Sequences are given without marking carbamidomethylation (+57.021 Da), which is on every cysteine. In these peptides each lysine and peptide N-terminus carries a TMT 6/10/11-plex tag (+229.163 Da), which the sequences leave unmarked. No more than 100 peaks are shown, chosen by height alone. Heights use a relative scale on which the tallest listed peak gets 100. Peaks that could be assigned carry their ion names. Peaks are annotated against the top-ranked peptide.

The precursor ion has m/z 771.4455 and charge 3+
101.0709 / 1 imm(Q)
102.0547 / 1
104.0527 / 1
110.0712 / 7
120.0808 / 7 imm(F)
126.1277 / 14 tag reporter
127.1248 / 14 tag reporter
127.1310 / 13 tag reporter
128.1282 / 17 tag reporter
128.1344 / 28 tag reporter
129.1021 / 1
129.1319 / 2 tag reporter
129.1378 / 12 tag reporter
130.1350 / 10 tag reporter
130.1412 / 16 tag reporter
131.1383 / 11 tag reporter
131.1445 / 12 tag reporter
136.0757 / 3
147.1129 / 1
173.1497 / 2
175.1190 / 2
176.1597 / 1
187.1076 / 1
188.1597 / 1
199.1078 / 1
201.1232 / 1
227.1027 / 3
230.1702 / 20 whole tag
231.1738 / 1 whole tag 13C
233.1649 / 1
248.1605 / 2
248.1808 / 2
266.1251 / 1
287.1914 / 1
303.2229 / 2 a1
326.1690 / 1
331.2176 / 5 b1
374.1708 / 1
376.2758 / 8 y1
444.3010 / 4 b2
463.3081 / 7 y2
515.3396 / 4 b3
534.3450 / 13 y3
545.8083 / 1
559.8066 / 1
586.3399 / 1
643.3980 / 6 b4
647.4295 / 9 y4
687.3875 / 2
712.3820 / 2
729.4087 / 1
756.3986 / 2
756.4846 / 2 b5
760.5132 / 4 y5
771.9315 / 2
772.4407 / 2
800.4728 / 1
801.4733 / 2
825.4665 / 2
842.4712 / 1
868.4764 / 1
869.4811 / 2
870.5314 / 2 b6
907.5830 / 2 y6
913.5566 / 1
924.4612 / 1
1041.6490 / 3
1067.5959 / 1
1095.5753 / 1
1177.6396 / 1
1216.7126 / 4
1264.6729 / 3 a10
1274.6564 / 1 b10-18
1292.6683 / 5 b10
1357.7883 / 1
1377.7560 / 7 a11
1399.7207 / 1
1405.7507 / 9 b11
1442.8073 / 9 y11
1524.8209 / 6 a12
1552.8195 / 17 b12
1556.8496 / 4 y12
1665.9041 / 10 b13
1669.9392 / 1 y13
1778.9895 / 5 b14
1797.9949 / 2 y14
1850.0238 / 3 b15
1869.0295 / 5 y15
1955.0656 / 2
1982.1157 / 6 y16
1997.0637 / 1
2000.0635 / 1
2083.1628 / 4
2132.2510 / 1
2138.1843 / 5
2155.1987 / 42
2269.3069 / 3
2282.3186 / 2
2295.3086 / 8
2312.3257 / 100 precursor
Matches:
#1 TLAQLNPESSLFIIASK plus a sodium ion in place of a proton (+21.982 Da), site not determined - highly likely, 90%

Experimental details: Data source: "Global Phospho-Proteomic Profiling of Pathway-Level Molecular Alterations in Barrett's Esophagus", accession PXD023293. Sample source (organism): Homo sapiens. For digestion, trypsin was used. The mass spectrometer was Q Exactive HF-X. Fragment peaks have been charge-reduced to 1+ wherever their charge could be determined.